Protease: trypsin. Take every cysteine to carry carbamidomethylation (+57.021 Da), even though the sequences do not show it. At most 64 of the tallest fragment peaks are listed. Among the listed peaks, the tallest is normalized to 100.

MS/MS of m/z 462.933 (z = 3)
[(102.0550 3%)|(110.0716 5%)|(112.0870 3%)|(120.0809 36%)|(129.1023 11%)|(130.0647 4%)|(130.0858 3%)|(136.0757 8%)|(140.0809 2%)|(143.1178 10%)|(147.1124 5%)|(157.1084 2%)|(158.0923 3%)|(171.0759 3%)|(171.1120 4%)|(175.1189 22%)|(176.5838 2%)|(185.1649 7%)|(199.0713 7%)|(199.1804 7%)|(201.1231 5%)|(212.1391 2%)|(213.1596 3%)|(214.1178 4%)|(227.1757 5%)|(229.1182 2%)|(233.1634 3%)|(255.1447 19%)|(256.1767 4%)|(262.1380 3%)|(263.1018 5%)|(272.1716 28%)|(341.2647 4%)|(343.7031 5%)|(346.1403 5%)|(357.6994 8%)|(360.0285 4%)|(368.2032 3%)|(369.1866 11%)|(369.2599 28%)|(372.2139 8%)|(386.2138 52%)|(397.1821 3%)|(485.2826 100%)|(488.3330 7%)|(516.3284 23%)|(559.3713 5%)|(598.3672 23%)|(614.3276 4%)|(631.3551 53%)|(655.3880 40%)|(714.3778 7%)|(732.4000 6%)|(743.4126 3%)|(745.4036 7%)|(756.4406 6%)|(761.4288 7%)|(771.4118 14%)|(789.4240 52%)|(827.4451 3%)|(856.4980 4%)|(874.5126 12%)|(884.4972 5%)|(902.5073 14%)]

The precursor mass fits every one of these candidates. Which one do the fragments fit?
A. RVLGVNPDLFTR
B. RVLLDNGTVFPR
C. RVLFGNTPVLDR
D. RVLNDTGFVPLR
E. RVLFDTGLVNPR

E

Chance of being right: 99%
Assigned peaks: 112.0870 [R-17 immonium] | 120.0809 [b2-17^2+] | 143.1178 [int(GL-28)] | 157.1084 [y1-18] | 158.0923 [y1-17] | 171.1120 [int(GL)] | 175.1189 [y1] | 185.1649 [int(VL-28)] | 213.1596 [int(VL)] | 214.1178 [int(VN)] | 255.1447 [y2-17] | 256.1767 [b2] | 263.1018 [int(FD)] | 272.1716 [y2] | 341.2647 [a3] | 357.6994 [b6-18^2+] | 368.2032 [y3-18] | 369.1866 [y3-17] | 369.2599 [b3] | 386.2138 [y3] | 485.2826 [y4] | 488.3330 [a4] | 516.3284 [b4] | 598.3672 [y5] | 614.3276 [b5-17] | 631.3551 [b5] | 655.3880 [y6] | 732.4000 [b6] | 756.4406 [y7] | 761.4288 [a7] | 771.4118 [b7-18] | 789.4240 [b7] | 874.5126 [a8] | 884.4972 [b8-18] | 902.5073 [b8]